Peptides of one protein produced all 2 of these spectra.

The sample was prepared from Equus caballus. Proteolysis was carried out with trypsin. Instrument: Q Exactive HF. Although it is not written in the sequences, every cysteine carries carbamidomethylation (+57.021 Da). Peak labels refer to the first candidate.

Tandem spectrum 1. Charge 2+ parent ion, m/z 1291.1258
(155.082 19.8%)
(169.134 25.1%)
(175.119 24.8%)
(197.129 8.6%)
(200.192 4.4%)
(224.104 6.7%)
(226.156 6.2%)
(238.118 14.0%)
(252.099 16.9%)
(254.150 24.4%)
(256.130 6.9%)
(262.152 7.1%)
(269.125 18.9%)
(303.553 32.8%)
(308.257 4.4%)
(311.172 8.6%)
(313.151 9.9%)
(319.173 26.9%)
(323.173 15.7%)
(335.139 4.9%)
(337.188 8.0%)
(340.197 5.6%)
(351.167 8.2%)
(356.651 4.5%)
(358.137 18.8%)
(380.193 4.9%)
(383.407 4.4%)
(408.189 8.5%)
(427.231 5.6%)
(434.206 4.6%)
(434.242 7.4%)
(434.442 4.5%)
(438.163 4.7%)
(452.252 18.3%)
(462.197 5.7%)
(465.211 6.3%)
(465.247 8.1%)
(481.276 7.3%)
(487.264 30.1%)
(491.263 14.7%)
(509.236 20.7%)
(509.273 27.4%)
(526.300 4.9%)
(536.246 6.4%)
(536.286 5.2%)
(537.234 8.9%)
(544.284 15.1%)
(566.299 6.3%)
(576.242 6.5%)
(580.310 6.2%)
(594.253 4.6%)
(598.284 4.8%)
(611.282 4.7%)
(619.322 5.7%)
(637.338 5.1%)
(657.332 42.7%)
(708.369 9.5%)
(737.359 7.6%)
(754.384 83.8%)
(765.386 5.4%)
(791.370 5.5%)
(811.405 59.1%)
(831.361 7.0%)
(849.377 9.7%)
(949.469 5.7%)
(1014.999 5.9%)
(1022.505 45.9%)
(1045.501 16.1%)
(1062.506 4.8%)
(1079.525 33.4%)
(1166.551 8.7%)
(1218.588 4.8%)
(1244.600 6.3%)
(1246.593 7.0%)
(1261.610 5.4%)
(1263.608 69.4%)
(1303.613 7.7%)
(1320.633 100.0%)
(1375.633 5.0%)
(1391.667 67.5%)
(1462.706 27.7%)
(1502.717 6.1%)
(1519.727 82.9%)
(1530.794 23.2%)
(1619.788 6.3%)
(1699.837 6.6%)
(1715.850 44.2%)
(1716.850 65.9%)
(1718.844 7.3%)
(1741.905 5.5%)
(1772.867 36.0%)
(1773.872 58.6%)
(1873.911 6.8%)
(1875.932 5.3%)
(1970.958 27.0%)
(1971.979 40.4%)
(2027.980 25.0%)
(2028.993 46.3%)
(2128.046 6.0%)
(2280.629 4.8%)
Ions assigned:
155.08	internal GP
169.13	internal PV-CO
175.12	y1
197.13	internal PV
238.12	internal GPT-H2O
254.15	internal GPV
256.13	internal GPT
262.15	y2
269.13	internal NGP
311.17	internal GPVG
313.15	internal GPTG
319.17	y3
358.14	b4
438.16	b5-NH3
452.25	internal PVGPT
487.26	y5
509.27	internal PVGPTG
536.25	b6-H2O
537.23	b6-NH3
544.28	y6
594.25	b7-NH3
611.28	b7
657.33	y7
737.36	y8-NH3
754.38	y8
791.37	b9-H2O
811.41	y9
849.38	b10-NH3
1022.51	y11
1045.50	b12-NH3
1079.53	y12
1166.55	y13
1244.60	b15-NH3
1246.59	y14-NH3
1261.61	b15
1263.61	y14
1303.61	y15-NH3
1320.63	y15
1391.67	y16
1462.71	y17
1502.72	b18
1519.73	y18
1715.85	y20
1716.85	y20 M+1
1772.87	y21
1773.87	y21 M+1
1873.91	y22
1970.96	y23
2027.98	y24
2028.99	y24 M+1
Best hit: GENGPVGPTGPVGAAGPSGPNGPP[Oxidation]GPAGSR - 0.90

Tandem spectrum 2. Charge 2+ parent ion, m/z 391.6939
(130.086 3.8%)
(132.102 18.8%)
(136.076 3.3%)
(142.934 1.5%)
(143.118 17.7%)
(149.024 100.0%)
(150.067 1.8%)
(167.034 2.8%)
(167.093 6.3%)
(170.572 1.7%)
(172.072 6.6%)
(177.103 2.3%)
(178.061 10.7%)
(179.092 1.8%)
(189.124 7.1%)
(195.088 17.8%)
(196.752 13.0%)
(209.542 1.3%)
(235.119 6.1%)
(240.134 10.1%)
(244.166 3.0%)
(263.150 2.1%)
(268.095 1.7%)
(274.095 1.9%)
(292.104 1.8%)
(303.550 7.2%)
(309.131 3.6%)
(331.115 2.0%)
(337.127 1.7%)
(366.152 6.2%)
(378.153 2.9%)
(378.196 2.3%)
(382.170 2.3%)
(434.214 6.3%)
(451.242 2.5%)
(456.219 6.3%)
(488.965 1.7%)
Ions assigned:
132.10	y1
167.09	a2
189.12	y2
195.09	b2
292.10	b3-NH3
309.13	b3
366.15	b4
Best hit: GHNGLDGL - 0.98

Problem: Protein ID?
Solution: Collagen type I alpha 2 chain (COL1A2, F6RTI8).

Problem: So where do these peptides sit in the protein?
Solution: GHNGLDGL (179-186), GENGPVGPTGPVGAAGPSGPNGPPGPAGSR (746-775).

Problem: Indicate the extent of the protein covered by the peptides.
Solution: Sequence coverage is 3% (38 of 1364 residues).